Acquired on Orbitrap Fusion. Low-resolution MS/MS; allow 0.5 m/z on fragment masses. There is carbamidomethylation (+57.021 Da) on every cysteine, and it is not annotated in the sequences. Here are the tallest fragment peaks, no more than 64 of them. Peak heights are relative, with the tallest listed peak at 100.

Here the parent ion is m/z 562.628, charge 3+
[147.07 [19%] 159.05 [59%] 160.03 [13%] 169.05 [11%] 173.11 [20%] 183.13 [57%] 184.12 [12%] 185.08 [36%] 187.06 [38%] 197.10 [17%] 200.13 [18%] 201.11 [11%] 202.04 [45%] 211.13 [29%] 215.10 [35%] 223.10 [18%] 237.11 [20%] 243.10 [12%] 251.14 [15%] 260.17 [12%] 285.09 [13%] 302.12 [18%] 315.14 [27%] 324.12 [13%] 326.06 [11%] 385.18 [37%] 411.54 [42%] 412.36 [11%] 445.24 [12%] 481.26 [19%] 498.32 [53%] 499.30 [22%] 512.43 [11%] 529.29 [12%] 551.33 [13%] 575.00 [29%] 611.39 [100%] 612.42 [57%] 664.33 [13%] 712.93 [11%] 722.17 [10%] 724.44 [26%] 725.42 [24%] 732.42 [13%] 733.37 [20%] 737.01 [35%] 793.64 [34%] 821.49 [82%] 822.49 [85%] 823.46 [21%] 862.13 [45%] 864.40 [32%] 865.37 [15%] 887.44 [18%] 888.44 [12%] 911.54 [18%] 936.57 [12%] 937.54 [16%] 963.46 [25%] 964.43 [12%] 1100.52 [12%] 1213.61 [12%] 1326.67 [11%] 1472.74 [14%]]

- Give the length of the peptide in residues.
  Length: 15 residues.

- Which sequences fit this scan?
  IEPVFHVMGFSVTGR[Label:13C(6)15N(4)]
How sure: very high, 99%
Competing matches: none in contention

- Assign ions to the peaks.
  185.08 y1+
215.10 a2+
243.10 b2+
326.06 y3-NH3+
411.54 b7++
529.29 y5+
733.37 y7+
822.49 b7+
823.46 b7+ 13C
864.40 y8+
865.37 y8+ 13C
963.46 y9+
964.43 y9+ 13C
1100.52 y10+

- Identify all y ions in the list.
  y1, y5, y7, y8, y9 and y10.